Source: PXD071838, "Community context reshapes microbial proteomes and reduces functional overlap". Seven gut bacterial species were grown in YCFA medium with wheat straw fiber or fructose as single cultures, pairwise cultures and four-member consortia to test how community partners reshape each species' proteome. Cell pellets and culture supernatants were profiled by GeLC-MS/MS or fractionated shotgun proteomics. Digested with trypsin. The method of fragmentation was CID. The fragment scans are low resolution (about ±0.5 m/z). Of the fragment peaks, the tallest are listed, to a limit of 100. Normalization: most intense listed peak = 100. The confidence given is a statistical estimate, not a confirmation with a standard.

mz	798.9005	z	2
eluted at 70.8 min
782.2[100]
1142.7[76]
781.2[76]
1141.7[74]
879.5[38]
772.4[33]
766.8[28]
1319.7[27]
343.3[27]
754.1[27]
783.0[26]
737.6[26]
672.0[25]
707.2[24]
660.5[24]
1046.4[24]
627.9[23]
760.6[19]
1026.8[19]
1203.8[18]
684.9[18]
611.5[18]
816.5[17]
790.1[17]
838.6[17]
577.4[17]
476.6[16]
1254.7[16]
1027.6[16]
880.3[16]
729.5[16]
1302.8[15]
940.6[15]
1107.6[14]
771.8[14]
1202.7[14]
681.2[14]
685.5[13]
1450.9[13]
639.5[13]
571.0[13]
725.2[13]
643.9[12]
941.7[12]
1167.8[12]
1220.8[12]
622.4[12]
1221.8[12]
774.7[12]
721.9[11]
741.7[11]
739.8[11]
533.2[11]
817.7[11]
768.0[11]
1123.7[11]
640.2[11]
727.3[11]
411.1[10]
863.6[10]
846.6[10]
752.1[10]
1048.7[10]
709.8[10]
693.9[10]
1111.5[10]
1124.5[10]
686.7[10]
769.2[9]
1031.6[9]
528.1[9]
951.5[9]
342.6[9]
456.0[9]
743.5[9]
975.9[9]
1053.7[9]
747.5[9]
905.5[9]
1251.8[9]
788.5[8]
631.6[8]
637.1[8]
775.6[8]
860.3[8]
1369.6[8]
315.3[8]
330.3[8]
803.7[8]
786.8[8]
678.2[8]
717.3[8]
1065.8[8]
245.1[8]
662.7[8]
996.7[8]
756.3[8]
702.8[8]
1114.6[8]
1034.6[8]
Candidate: DLNIDFSNTTVVMK [99%]
Modifications: none; Chemical formula: C69H113N17O24S; Precursor error: -0.0 ppm; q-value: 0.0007; Protein: Ig-like domain (Group 3) (SAMN02745229_03264, A0A1M6C3D4); Organism: Butyrivibrio fibrisolvens
Ions assigned: y5 at 577.4, y8 at 879.5, y9 at 1026.8, y10 at 1141.7, y11 at 1254.7, y11++ at 627.9, y13++ at 741.7, b3 at 343.3, b11 at 1220.8, b12 at 1319.7, b13 at 1450.9, y6-H2O at 660.5, y10-H2O at 1123.7, b11-H2O at 1202.7, a3 at 315.3, precursor-H2O++ at 790.1, y8 iso1 at 880.3, y10-H2O iso1 at 1124.5, b11 iso1 at 1221.8